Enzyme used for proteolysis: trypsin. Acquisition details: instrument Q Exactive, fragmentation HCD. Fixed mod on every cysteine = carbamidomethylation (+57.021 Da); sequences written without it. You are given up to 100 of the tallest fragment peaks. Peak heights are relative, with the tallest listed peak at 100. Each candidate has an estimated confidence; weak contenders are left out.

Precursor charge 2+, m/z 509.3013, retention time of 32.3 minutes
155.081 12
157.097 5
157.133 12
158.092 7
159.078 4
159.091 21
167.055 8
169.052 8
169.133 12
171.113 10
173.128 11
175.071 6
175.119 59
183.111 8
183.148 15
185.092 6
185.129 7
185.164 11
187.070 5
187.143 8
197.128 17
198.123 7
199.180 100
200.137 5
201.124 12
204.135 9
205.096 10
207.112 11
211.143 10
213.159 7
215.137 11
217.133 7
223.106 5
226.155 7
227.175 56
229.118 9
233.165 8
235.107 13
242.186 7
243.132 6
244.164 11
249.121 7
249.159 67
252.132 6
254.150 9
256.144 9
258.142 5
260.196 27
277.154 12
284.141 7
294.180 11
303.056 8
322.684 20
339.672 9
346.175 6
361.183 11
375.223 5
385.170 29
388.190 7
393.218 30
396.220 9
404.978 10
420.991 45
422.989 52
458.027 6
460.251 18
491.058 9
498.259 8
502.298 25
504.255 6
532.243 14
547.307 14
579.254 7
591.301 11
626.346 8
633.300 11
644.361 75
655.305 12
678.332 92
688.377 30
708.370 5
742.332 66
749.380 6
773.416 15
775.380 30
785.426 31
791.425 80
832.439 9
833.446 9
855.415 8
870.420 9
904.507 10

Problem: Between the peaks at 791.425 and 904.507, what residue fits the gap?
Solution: Observed difference: 113.082. Matching residue: leucine or isoleucine (L/I). Residue mass: 113.084.

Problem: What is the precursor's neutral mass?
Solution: Taking the proton mass 1.00728 off the m/z and then multiplying by 2 gives 1016.588 Da.

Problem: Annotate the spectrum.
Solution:
- a2, 199.18
- b2, 227.18
- y2-H2O, 242.19
- y2, 260.20
- y6 2+, 322.68
- int(FPT), 346.18
- y3, 375.22
- int(PTAD), 385.17
- y7 2+, 396.22
- y5, 547.31
- y6-H2O, 626.35
- y6, 644.36
- y7-H2O, 773.42
- y7, 791.43
- y8, 904.51

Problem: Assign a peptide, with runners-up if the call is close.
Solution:
#1 LLFPTADLK, probability 0.99

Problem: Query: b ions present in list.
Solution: b2.